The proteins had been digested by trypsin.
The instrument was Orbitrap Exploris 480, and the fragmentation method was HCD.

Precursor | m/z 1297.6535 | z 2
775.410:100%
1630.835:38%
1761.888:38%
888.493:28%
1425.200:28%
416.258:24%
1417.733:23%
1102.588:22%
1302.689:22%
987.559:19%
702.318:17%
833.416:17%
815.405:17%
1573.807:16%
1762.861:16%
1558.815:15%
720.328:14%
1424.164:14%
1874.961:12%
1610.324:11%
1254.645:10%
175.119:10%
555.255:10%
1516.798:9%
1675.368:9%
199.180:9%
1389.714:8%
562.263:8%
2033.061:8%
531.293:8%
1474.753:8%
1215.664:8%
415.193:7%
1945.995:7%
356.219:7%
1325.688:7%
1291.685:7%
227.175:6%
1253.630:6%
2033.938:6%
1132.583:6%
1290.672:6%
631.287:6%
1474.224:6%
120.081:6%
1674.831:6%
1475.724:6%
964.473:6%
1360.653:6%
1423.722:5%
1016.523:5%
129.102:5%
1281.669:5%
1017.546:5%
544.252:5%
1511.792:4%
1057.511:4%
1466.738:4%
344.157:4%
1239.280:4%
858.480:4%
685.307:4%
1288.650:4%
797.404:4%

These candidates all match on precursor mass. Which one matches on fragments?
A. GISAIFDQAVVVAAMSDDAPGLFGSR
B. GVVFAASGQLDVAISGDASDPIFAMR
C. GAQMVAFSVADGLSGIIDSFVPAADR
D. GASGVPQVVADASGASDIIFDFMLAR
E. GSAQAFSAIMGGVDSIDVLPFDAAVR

E - GSAQAFSAIMGGVDSIDVLPFDAAVR.

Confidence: 99%
Interpreted peaks: 175.12 = y1 +R, 416.26 = y4 +AAV, 531.29 = y5 +D, 775.41 = y7 +PF, 888.49 = y8 +L, 987.56 = y9 +V, 1102.59 = y10 +D, 1215.66 = y11 +I, 1302.69 = y12 +S, 1417.73 = y13 +D, 1516.80 = y14 +V, 1573.81 = y15 +G, 1630.84 = y16 +G, 1761.89 = y17 +M, 1874.96 = y18 +I, 1946.00 = y19 +A, 2033.06 = y20 +S, 344.16 = b4, 415.19 = b5 +A, 562.26 = b6 +F, 720.33 = b8 +SA, 833.42 = b9 +I, 964.47 = b10 +M, 544.25 = b6-H2O, 631.29 = b7-H2O, 702.32 = b8-H2O, 815.41 = b9-H2O, 1288.65 = p-H2O^2+, 120.08 = imm. F